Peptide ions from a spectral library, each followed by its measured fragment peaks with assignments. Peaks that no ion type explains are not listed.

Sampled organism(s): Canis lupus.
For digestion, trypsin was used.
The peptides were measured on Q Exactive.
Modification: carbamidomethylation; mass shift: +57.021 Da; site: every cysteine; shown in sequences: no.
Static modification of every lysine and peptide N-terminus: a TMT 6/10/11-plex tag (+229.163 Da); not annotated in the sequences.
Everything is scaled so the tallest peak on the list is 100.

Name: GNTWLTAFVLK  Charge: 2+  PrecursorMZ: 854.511
120.08 / 25% imm F;
159.09 / 9% imm W;
230.17 / 100% cleaved tag;
259.20 / 5% a(1);
287.19 / 10% b(1);
373.24 / 6% a(2);
376.28 / 62% y(1);
401.23 / 18% b(2);
474.29 / 12% a(3);
489.36 / 30% y(2);
502.28 / 25% b(3);
588.43 / 16% y(3);
660.37 / 17% a(4);
688.36 / 26% b(4);
735.50 / 14% y(4);
773.46 / 5% a(5);
789.51 / 28% y(5)-17;
801.45 / 19% b(5);
806.54 / 13% y(5);
845.51 / 6% precursor-18^2;
846.01 / 11% precursor-17^2;
884.48 / 5% b(6)-18;
907.58 / 17% y(6);
973.53 / 17% b(7);
1020.67 / 9% y(7);
1120.60 / 15% b(8);
1206.75 / 4% y(8);
1219.67 / 10% b(9);
1332.76 / 5% b(10)
Match confidence: 0.99

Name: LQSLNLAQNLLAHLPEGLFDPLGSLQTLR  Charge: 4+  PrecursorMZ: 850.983
101.07 / 10% imm Q;
110.07 / 44% imm H;
120.08 / 100% imm F;
171.11 / 8% internal GL;
175.12 / 23% y(1);
183.15 / 40% internal LP-28;
200.14 / 8% internal LN-28;
211.14 / 17% internal LP;
227.10 / 10% internal PE;
228.13 / 9% internal LN;
230.17 / 31% cleaved tag;
251.15 / 8% internal HL;
322.19 / 13% internal LAH;
343.25 / 9% b(1);
389.25 / 7% y(3);
492.80 / 33% y(9)^2;
517.31 / 10% y(4);
558.35 / 11% b(3);
659.30 / 15% internal PEGLFD;
671.42 / 14% b(4);
717.42 / 23% y(6);
774.45 / 81% y(7);
785.47 / 41% b(5);
823.48 / 18% b(13)^2;
880.03 / 32% b(14)^2;
887.53 / 22% y(8);
898.54 / 19% b(6);
969.59 / 16% b(7);
984.58 / 67% y(9);
1021.57 / 13% b(17)^2;
1099.60 / 16% y(10);
1211.69 / 9% b(9);
1437.84 / 11% b(11);
1508.89 / 12% b(12)
Match confidence: 0.99

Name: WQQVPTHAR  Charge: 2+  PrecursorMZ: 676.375
110.07 / 93% imm H;
112.09 / 7% imm R-17;
158.09 / 7% y(1)-17;
175.12 / 61% y(1);
209.10 / 9% internal HA;
230.17 / 100% cleaved tag;
246.16 / 10% y(2);
336.17 / 5% internal PTH;
366.19 / 12% y(3)-17;
383.21 / 7% y(3);
388.25 / 13% a(1);
407.20 / 4% internal PTHA;
416.25 / 23% b(1);
544.31 / 20% b(2);
553.80 / 5% b(7)^2;
564.29 / 18% y(5)-17;
581.32 / 31% y(5);
644.37 / 7% a(3);
654.36 / 7% b(3)-18;
663.35 / 14% y(6)-17;
667.37 / 7% precursor-18^2;
667.86 / 29% precursor-17^2;
672.37 / 36% b(3);
680.38 / 10% y(6);
743.44 / 8% a(4);
771.43 / 38% b(4);
808.44 / 13% y(7);
936.50 / 21% y(8);
969.54 / 12% b(6);
1106.59 / 4% b(7)
Match confidence: 0.99